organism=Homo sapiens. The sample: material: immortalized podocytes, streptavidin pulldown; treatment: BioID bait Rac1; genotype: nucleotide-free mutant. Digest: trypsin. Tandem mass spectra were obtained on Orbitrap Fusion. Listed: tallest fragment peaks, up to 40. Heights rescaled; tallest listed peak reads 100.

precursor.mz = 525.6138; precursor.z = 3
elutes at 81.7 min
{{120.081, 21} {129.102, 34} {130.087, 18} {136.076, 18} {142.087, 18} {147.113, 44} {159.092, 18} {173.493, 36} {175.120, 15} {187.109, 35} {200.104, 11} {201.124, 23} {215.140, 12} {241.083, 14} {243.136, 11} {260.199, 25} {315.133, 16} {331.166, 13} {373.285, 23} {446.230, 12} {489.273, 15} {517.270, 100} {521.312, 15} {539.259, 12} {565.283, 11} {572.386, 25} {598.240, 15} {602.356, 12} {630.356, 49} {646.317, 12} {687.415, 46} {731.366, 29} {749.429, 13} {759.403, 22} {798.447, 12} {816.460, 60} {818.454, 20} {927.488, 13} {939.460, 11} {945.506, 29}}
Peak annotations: 517.270 -> b5 | 816.460 -> y7 | 630.356 -> b6 | 687.415 -> y6 | 147.113 -> y1 | 945.506 -> y8 | 260.199 -> y2 | 572.386 -> y5 | 373.285 -> y3 | 759.403 -> b7 | 130.087 -> y1-NH3 | 315.133 -> int. DAQ | 489.273 -> a5 | 927.488 -> y8-H2O | 331.166 -> int. STAA | 798.447 -> y7-H2O | 446.230 -> b4 | 243.136 -> int. LE
Ranked matches: {"K(cm)STAALEEDAQILK": "75%", "none of these": "25%"}